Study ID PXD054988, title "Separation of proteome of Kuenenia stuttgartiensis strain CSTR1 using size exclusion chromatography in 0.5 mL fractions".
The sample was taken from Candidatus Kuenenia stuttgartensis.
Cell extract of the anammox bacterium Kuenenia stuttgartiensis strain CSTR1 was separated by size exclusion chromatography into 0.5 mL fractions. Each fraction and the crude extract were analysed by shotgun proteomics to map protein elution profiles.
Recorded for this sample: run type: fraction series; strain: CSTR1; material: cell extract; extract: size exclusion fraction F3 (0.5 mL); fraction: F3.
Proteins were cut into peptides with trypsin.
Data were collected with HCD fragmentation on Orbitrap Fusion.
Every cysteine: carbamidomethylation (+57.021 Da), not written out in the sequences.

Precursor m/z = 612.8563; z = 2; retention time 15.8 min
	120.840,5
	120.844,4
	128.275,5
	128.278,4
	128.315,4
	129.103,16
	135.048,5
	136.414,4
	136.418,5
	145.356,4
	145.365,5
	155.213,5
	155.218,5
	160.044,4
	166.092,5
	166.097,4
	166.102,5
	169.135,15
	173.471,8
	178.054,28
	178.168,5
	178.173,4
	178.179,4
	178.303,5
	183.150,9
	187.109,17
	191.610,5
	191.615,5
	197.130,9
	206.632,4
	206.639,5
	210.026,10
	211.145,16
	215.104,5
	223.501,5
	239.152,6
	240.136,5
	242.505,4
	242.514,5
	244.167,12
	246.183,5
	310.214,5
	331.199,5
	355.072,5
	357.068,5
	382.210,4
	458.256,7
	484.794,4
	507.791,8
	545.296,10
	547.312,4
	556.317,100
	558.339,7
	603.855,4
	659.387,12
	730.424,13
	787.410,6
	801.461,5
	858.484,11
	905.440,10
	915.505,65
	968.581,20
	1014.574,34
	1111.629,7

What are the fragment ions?
244.167 = y2 +PK | 558.339 = y5 +GTR | 659.387 = y6 +T | 730.424 = y7 +A | 801.461 = y8 +A | 858.484 = y9 +G | 915.505 = y10 +G | 458.256 = y10^2 | 1014.574 = y11 +V | 507.791 = y11^2 | 1111.629 = y12 +P | 556.317 = y12^2 | 211.145 = b2 +IP | 310.214 = b3 +V | 129.103 = y1-H2O | 547.312 = y12-H2O^2 | 183.150 = a2 | 603.855 = p-H2O^2 | 169.135 = internal PV-CO | 197.130 = internal PV | 382.210 = internal PVGGA

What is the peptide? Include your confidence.
IPVGGAATGTRPK 99%

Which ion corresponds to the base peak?
mz=556.317; ion=y12^2; description=the last 12 residues (PVGGAATGTRPK), charge 2+

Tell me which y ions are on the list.
y2, y5, y6, y7, y8, y9, y10, y11 and y12.